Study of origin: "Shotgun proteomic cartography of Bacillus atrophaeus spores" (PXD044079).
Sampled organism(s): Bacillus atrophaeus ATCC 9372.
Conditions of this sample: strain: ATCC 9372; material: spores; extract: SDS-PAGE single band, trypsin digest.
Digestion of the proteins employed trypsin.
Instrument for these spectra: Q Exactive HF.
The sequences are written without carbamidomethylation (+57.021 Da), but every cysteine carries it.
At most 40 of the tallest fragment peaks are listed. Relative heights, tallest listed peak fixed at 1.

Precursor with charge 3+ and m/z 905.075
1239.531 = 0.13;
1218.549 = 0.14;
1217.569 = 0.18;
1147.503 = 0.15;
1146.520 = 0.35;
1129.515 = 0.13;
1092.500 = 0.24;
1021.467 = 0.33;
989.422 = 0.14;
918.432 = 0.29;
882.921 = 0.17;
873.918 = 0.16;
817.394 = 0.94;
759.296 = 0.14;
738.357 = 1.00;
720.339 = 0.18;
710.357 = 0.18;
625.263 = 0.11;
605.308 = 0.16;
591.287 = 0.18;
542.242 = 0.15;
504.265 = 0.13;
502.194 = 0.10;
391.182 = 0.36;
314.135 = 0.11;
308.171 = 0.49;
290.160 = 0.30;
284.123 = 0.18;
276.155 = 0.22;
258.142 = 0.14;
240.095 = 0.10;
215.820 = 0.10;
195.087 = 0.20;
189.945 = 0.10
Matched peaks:
  276.155 y(2) +EK
  391.182 y(3) +D
  504.265 y(4) +I
  605.308 y(5) +T
  720.339 y(6) +D
  817.394 y(7) +P
  918.432 y(8) +T
  1146.520 y(10) +NN
  1217.569 y(11) +A
  195.087 b(2) +HG
  308.171 b(3) +L
  591.287 b(6) +PGE
  738.357 b(7) +F
  1021.467 b(10) +PGE
  1092.500 b(11) +A
  1239.531 b(12) +M[Oxidation]
  258.142 y(2)-H2O
  1129.515 y(10)-NH3
  290.160 b(3)-H2O
  710.357 a(7)
  284.123 int. PGE
  314.135 int. TPD
  502.194 int. PGEAM[Oxidation]
  542.242 int. PDTID
ID: HGLPGEFPGEAM[Oxidation]EQANNTPDTIDEK
Conf.: confident, 99%
Competing matches: none close
PTMs: oxidation on M12
Formula: C114H173N31O44S
Explained intensity: 84%
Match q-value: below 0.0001
Protein: Ribonuclease R (rnr, A0ABM5M0Y5)
Location: 219-243
Protein's organism: Bacillus atrophaeus
Observed mass: 2712.203 Da
Residues the ladder does not order: H1-G2, P4-E6, P8-E10, E13-Q14, E24-K25